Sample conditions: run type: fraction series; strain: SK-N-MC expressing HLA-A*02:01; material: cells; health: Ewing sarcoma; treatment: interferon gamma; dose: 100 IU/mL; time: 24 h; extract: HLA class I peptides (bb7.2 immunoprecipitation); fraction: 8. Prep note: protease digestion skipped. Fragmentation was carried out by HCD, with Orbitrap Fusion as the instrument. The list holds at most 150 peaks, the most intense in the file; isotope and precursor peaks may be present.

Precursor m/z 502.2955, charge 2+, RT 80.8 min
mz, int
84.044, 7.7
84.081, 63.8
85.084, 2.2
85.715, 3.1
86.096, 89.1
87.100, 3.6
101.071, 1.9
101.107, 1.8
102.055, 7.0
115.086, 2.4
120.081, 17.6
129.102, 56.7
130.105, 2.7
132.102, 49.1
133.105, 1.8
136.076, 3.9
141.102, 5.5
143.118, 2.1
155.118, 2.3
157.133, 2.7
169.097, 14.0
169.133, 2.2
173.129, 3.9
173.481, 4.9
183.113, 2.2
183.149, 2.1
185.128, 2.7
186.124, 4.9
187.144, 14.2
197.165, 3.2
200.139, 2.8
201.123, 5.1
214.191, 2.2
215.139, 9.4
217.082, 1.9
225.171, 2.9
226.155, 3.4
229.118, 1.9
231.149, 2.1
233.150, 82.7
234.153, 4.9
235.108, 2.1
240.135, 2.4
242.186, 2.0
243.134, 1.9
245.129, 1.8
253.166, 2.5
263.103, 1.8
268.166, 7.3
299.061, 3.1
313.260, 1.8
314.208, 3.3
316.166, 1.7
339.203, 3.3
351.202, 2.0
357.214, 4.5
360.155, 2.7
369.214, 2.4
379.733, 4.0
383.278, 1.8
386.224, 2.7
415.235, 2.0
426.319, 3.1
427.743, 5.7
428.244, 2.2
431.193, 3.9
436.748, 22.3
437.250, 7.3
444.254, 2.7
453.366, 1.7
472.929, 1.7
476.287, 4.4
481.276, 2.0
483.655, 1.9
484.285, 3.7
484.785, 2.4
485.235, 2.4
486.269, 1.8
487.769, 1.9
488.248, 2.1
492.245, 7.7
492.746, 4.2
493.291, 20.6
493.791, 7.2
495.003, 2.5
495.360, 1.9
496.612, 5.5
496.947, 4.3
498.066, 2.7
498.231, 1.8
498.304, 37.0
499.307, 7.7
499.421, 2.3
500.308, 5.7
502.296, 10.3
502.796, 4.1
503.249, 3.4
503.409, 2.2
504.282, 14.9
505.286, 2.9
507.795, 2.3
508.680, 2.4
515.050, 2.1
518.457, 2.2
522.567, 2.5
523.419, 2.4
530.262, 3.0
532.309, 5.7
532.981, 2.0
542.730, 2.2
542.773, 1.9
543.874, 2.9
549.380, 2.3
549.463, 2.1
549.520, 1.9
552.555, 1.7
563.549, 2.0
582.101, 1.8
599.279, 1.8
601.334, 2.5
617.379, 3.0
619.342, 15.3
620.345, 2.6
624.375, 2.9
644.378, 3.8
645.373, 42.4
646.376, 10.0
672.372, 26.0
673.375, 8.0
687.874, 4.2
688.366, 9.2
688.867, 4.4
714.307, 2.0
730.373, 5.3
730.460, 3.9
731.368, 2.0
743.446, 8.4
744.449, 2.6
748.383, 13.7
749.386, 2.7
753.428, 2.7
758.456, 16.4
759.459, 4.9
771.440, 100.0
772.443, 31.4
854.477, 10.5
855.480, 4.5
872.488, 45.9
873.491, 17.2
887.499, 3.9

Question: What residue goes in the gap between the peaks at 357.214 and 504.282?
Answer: Gap of 147.068 observed, consistent with residue mass 147.068 for phenylalanine (F).

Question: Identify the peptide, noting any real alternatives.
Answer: KLDFPAVTI
Estimated probability: 99%

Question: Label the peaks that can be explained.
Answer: 84.081: imm(K-17), 85.084: imm(K-17) M+1, 86.096: imm(L/I), 87.100: imm(L/I) M+1, 101.107: a1, 120.081: imm(F), 132.102: y1, 133.105: y1 M+1, 141.102: PA-28 internal, 169.097: PA internal, 173.129: VT-28 internal, 183.113: VT-18 internal, 201.123: VT internal, 214.191: a2, 215.139: y2-18, 229.118: LD internal, 233.150: y2, 234.153: y2 M+1, 235.108: DF-28 internal, 242.186: b2, 245.129: FP internal, 263.103: DF internal, 268.166: PAV internal, 314.208: y3-18, 316.166: FPA internal, 339.203: b3-18, 357.214: b3, 360.155: DFP internal, 369.214: PAVT internal, 386.224: b7^2+, 415.235: FPAV internal, 427.743: b8-18^2+, 428.244: b8-18^2+ M+1, 431.193: DFPA internal, 436.748: b8^2+, 437.250: b8^2+ M+1, 476.287: a4, 486.269: b4-18, 493.291: prec-18^2+, 493.791: prec-18^2+ M+1, 502.296: prec^2+, 502.796: prec^2+ M+1, 504.282: b4, 505.286: b4 M+1, 601.334: b5, 644.378: a6, 672.372: b6, 673.375: b6 M+1, 743.446: a7, 744.449: a7 M+1, 753.428: b7-18, 771.440: b7, 772.443: b7 M+1, 854.477: b8-18, 855.480: b8-18 M+1, 872.488: b8, 873.491: b8 M+1

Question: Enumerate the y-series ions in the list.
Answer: y1 and y2.

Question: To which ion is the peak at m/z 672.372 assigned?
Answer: m/z 672.372, ion b6, the first 6 residues (KLDFPA), charge 1+.